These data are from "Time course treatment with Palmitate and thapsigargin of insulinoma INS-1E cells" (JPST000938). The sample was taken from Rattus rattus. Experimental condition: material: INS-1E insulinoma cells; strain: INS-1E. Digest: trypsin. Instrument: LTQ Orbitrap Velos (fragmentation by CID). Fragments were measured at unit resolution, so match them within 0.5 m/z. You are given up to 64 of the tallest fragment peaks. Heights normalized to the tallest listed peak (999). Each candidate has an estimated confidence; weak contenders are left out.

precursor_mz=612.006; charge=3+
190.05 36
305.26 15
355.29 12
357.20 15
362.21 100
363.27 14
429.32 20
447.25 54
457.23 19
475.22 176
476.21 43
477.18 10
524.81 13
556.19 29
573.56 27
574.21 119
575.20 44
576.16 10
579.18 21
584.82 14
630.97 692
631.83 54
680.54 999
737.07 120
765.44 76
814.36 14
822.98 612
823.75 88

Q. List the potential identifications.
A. (+42.01)-M(+15.99)DGIVPDIAVGTK(+304.21)R
Match confidence: secure

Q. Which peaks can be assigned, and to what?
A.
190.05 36 b1
305.26 15 unknown
355.29 12 unknown
357.20 15 unknown
362.21 100 b3
363.27 14 b3 isotope
429.32 20 unknown
447.25 54 a4
457.23 19 unknown
475.22 176 b4
476.21 43 b4 isotope
477.18 10 unknown
524.81 13 unknown
556.19 29 b5-H2O
573.56 27 y8-H2O^2+
574.21 119 b5
575.20 44 b5 isotope
576.16 10 unknown
579.18 21 unknown
584.82 14 unknown
630.97 692 y9^2+
631.83 54 unknown
680.54 999 y10^2+
737.07 120 y11^2+
765.44 76 unknown
814.36 14 unknown
822.98 612 y13^2+
823.75 88 unknown

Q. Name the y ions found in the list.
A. y9, y10, y11 and y13.

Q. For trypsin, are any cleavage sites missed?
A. It contains 1, located after K13.